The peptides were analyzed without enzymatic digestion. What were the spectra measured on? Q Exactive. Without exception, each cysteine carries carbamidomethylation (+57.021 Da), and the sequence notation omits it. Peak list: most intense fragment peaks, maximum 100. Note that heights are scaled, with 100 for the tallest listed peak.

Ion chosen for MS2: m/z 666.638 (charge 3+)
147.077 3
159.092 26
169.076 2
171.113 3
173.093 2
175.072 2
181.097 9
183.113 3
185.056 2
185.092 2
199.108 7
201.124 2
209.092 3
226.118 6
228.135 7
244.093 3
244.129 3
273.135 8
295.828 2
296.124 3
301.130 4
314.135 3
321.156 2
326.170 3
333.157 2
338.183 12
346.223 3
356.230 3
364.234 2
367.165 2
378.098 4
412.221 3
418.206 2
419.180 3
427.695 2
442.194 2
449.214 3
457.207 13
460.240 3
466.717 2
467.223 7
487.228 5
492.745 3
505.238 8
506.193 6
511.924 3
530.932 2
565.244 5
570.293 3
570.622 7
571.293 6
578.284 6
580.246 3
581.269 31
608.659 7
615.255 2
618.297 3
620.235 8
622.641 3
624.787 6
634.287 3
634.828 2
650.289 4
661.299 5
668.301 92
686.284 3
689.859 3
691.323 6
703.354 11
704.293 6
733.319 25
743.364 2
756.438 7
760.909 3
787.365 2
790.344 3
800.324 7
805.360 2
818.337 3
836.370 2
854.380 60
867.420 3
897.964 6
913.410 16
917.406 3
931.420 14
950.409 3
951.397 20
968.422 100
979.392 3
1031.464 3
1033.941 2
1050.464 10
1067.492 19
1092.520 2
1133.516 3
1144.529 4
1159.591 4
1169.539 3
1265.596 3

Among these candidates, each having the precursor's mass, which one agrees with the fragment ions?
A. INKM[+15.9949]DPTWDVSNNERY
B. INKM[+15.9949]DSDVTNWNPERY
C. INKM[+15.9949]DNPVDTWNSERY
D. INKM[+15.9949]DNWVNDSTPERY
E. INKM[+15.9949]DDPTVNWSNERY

E. Matched ions (b and y): 6 for A, 5 for B, 10 for C, 5 for D and 16 for E.

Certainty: secure
Annotated peaks: y2+ +RY 338.183; y3+ +E 467.223; y4+ +N 581.269; y5+ +S 668.301; y6+ +W 854.380; y6++ 427.695; y7+ +N 968.422; y8+ +V 1067.492; y10+ +PT 1265.596; b2+ +IN 228.135; b3+ +K 356.230; b5+ +M[+15.9949]D 618.297; b6+ +D 733.319; b6++ 367.165; b8+ +PT 931.420; b10+ +VN 1144.529; y2-NH3+ 321.156; y3-H2O+ 449.214; y5-H2O+ 650.289; y6-H2O+ 836.370; y6-NH3++ 419.180; y7-H2O+ 950.409; y7-NH3+ 951.397; y8-NH3+ 1050.464; y10-NH3++ 624.787; b8-CH4SO+ 867.420; b8-H2O+ 913.410; b8-H2O++ 457.207; int(PT-CO) 171.113; int(PT-H2O) 181.097; int(TV-H2O) 183.113; int(PT) 199.108; int(TV) 201.124; int(NE) 244.093; int(NW-CO) 273.135; int(DPT-H2O) 296.124; int(NW) 301.130; int(DPT) 314.135; int(M[+15.9949]DD) 378.098; int(PTVN) 412.221; int(VNWS) 487.228; int(KM[+15.9949]DD) 506.193; immonium W 159.092